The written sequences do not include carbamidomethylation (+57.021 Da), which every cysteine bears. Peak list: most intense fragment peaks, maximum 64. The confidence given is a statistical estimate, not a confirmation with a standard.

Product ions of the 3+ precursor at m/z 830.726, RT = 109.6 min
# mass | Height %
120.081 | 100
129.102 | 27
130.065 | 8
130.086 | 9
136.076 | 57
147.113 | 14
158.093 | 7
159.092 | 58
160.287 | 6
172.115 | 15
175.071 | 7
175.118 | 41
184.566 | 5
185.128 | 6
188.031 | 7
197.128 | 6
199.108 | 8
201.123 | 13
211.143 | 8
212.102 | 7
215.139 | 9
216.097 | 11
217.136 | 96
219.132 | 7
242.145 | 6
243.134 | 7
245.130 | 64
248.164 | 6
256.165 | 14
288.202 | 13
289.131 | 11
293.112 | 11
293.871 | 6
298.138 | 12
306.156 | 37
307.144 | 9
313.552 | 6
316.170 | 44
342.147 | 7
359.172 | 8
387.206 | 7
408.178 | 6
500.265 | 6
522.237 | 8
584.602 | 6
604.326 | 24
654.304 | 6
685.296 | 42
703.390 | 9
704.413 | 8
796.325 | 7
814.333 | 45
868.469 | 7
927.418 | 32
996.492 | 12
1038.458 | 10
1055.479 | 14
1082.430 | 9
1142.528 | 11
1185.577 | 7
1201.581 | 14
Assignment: NPFIDRDLTEFSQLEYSEMR
Estimated confidence: very high, 99%
Calculated mass: 2489.1533 Da | Matched intensity: 46% | Cleavages seen: 11 of 19 | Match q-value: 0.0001 | From protein: Reticulon (RTN4, A0ABI7VS56) | Stretches of unproven order: N1-P2, I4-E10, S17-E18
Annotated peaks: 120.08 immonium F; 136.08 immonium Y; 814.33 y6; 685.30 y5; 175.12 y1; 306.16 y2; 927.42 y7; 1055.48 y8; 1201.58 b10; 1142.53 y9; 289.13 y2-NH3; 216.10 internal SQ; 293.11 internal EY; 1038.46 y8-NH3; 215.14 internal LT; 359.17 b3; 522.24 y4; 342.15 b3-NH3; 796.33 y6-H2O; 212.10 b2; 243.13 internal LE; 158.09 y1-NH3; 197.13 internal LT-H2O

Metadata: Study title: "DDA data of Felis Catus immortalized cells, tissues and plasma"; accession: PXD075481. The sample under study is from Felis catus. The sample: material: brain tissue; health: healthy. Proteins were digested with trypsin. Setup: Q Exactive HF, HCD.